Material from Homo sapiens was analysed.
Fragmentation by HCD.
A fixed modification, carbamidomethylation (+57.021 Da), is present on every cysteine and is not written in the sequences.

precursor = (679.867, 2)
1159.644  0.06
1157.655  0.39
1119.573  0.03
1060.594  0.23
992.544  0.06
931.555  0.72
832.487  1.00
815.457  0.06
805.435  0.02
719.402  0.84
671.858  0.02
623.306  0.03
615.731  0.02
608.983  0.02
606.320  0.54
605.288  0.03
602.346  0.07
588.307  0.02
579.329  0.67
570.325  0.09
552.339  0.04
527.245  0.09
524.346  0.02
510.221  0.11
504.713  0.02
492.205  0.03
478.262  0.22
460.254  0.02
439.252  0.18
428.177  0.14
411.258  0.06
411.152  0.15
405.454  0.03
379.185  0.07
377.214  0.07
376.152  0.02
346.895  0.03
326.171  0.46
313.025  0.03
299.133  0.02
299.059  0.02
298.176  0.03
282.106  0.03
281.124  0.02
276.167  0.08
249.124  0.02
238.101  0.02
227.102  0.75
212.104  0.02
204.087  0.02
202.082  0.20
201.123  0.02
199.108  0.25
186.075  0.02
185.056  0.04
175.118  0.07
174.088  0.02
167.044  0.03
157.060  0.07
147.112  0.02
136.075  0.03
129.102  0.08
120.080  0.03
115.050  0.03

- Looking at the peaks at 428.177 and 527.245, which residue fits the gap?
  Peak-to-peak difference 99.068; matches valine (V), residue mass 99.068.

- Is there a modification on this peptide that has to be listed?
  Negative.

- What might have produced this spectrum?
  SNPEVLLQTTTR - 99%

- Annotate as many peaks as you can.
  y1 175.118 | y2 276.167 | y3 377.214 | y4 478.262 | y5 606.320 | y6 719.402 | y7 832.487 | y8 931.555 | y9 1060.594 | y10 1157.655 | y10++ 579.329 | b2 202.082 | b3 299.133 | b4 428.177 | b5 527.245 | y4-H2O 460.254 | y5-H2O 588.307 | y7-NH3 815.457 | y10-H2O++ 570.325 | b2-NH3 185.056 | b3-H2O 281.124 | b3-NH3 282.106 | b4-NH3 411.152 | b5-NH3 510.221 | b6-NH3 623.306 | a2 174.088 | internal PE-CO 199.108 | internal NP 212.104 | internal PE 227.102 | internal PEV 326.171 | internal PEVL 439.252 | internal PEVLL 552.339

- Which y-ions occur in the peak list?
  y1, y2, y3, y4, y5, y6, y7, y8, y9 and y10.

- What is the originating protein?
  CD44 antigen (CD44, P16070), residues 332 to 343.